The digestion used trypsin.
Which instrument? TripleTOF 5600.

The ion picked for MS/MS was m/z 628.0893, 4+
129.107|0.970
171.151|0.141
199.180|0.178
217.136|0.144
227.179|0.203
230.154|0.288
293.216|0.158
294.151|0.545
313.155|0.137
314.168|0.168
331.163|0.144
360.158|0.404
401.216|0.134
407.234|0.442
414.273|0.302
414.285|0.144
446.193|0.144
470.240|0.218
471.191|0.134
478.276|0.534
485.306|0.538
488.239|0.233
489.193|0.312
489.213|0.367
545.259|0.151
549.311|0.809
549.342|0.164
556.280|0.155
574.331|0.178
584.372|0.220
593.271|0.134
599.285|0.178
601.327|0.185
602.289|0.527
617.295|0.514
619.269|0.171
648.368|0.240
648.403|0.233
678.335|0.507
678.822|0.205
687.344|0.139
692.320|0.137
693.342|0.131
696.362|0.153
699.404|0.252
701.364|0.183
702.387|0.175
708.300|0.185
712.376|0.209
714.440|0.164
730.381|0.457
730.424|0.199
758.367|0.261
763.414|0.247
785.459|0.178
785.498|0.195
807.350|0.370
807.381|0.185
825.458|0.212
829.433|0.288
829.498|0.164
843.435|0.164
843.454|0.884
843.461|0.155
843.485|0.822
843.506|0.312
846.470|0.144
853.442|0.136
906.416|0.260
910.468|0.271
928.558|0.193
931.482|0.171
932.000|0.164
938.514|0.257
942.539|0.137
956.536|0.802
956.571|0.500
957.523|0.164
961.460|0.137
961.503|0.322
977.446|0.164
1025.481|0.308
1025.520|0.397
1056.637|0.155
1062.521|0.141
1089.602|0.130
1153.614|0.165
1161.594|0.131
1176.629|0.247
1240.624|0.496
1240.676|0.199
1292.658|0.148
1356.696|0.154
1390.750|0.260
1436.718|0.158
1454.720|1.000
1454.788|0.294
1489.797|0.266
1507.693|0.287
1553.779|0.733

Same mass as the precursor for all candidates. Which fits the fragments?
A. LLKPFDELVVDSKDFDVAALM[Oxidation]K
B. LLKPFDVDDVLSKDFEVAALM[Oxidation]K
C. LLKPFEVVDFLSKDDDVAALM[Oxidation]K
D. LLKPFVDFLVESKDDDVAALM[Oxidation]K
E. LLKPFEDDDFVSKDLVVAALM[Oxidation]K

Choose A, LLKPFDELVVDSKDFDVAALM[Oxidation]K. b and y ions with a match: 20 for A, 8 for B, 8 for C, 10 for D and 9 for E.

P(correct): 0.99
Assigned peaks: 1454.720 -> y13; 549.311 -> y5; 956.536 -> b8; 1553.779 -> y14; 294.151 -> y2; 485.306 -> y5-CH4SO; 478.276 -> y4; 602.289 -> internal PFDEL; 678.335 -> y12^2; 1240.624 -> y11; 407.234 -> y3; 360.158 -> internal PFD; 961.503 -> y9-CH4SO; 489.193 -> internal PFDE; 1025.481 -> y9; 414.273 -> y4-CH4SO; 230.154 -> y2-CH4SO; 910.468 -> y8; 1489.797 -> y14-CH4SO; 938.514 -> b8-H2O; 699.404 -> y7-CH4SO; 763.414 -> y7; 1176.629 -> y11-CH4SO; 648.368 -> y6; 584.372 -> y6-CH4SO; 825.458 -> b7-H2O; 227.179 -> b2; 928.558 -> a8; 199.180 -> a2; 931.482 -> b16^2; 314.168 -> internal VVD; 1153.614 -> y10; 714.440 -> b6; 1436.718 -> y13-H2O; 556.280 -> y15^3; 843.461 -> b7; 1356.696 -> b12; 331.163 -> internal DSK; 446.193 -> internal DSKD; 846.470 -> y8-CH4SO; 313.155 -> internal DSK-H2O; 1089.602 -> y10-CH4SO